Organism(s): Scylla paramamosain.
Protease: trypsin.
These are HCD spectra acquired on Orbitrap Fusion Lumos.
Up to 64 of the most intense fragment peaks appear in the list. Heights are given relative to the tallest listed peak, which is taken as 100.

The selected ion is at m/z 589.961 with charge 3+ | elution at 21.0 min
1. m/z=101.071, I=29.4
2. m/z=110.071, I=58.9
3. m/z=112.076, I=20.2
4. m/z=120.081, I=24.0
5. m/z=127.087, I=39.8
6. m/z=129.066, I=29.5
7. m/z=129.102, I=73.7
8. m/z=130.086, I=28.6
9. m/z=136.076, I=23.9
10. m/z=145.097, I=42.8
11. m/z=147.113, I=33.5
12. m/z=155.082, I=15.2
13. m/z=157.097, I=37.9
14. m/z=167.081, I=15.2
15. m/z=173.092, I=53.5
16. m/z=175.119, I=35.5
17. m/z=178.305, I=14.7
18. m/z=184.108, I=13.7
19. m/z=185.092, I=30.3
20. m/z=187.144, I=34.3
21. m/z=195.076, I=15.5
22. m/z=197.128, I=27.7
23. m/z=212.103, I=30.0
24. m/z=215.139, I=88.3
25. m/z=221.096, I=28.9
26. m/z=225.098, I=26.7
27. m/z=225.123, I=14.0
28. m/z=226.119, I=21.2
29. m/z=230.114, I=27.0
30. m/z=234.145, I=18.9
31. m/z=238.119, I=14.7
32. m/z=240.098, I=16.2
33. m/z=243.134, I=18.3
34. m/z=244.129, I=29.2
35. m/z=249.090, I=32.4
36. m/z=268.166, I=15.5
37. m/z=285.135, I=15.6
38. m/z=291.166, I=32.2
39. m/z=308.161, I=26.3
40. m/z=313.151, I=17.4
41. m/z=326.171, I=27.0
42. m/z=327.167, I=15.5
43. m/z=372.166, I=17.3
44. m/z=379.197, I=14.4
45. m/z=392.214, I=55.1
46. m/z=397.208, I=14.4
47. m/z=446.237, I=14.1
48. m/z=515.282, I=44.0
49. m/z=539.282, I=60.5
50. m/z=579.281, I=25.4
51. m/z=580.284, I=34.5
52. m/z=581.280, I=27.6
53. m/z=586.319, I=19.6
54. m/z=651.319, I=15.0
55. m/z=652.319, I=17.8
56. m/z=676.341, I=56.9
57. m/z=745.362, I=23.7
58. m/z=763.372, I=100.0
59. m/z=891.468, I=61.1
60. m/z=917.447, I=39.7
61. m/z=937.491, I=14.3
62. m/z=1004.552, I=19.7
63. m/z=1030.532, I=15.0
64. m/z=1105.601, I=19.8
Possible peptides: none found
Neutral mass: 1766.861 Da